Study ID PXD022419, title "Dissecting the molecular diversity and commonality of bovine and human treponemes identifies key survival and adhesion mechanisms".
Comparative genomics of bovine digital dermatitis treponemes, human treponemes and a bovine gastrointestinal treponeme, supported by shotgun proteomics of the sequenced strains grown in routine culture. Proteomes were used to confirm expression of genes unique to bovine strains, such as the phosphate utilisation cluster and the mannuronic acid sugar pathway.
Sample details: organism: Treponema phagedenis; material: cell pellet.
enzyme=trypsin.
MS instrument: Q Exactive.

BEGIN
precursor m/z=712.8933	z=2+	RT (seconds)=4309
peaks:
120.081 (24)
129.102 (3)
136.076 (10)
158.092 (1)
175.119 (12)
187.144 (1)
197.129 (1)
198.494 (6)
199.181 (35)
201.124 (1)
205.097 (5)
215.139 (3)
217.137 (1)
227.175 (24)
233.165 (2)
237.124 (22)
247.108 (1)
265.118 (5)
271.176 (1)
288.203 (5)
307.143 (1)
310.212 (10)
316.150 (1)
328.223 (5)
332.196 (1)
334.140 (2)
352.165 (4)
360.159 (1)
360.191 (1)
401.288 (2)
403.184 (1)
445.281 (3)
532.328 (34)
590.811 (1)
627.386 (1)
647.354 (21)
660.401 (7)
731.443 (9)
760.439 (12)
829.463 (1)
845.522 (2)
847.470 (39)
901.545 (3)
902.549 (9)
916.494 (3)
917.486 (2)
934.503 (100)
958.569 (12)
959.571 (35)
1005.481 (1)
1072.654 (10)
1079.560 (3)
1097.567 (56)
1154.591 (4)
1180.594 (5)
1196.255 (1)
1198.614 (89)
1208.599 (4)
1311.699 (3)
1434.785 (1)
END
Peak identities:
- 136.076: imm(Y)
- 158.092: y1-17
- 175.119: y1
- 187.144: internal LT-28
- 197.129: internal LT-18
- 199.181: a2
- 201.124: internal SL
- 215.139: internal LT
- 227.175: b2
- 237.124: internal TY-28
- 247.108: internal TY-18
- 265.118: internal TY
- 271.176: y2-17
- 288.203: y2
- 310.212: b3-18
- 316.150: internal SLD
- 328.223: b3
- 360.159: internal LDM
- 401.288: y3
- 403.184: internal SSLD
- 532.328: y4
- 590.811: y10-18^2
- 647.354: y5
- 760.439: y6
- 829.463: y7-18
- 847.470: y7
- 916.494: y8-18
- 934.503: y8
- 1079.560: y9-18
- 1097.567: y9
- 1180.594: y10-18
- 1198.614: y10
- 1311.699: y11
Top hit: LLTYSSLDMLLR
Assignment confidence: 0.99
Precursor mass error: -1.7 ppm | Intensity explained: 76% | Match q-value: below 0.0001 | Neutral mass: 1423.772 Da | Order not shown by the fragments: none
Likely co-fragmented peptide: FGFIGGIAGTIITR/2 at m/z 711.91, with b2 205.097, b3 352.165, y6 660.401, y7 731.443, y9 901.545, y10 958.569